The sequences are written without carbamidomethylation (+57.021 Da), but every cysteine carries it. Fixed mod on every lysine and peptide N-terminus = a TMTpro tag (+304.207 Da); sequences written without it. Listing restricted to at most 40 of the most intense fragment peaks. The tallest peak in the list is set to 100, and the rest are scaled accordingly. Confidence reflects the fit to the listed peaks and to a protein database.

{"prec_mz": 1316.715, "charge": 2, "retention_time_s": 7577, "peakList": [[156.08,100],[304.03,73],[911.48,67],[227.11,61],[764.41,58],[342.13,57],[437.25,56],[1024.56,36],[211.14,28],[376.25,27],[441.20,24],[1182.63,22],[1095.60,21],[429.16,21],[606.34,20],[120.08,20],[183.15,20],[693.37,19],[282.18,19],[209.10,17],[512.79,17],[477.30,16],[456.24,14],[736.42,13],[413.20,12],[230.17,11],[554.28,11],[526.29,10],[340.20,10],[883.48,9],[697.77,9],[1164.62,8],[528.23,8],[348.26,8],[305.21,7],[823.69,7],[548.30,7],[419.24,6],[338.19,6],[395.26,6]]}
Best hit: ATESAFIASPEDVLISFLPLAH, 99%
Elemental formula: C116[13C]7H191N25[15N]2O36
Calculated mass: 2631.4121 Da
Intensity explained: 82%
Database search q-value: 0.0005
Source protein: Long-chain-fatty-acid--CoA ligase 1 (Acsl1, P18163)
Taxon: Rattus norvegicus
Cleavage: one end was not made by the enzyme
What each peak is:
156.08 → y1
227.11 → y2
340.20 → y3
437.25 → y4
376.25 → b1
477.30 → b2
606.34 → b3
693.37 → b4
764.41 → b5
911.48 → b6
1024.56 → b7
1095.60 → b8
1182.63 → b9
209.10 → y2-H2O
419.24 → y4-H2O
1164.62 → b9-H2O
348.26 → a1
736.42 → a5
883.48 → a6
183.15 → LP-CO internal
211.14 → LP internal
282.18 → PLA internal
342.13 → PED internal
395.26 → LPLA internal
429.16 → SPED internal
441.20 → PEDV internal
554.28 → PEDVL internal
120.08 → immonium F
305.21 → tag ion

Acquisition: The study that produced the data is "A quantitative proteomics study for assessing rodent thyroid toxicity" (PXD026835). Taxon: Rattus norvegicus. The sample: strain: Wistar (RjHan:WI), male; material: liver; fraction: 1. Proteins were digested with trypsin. MS2 spectra: HCD, acquired on Q Exactive HF.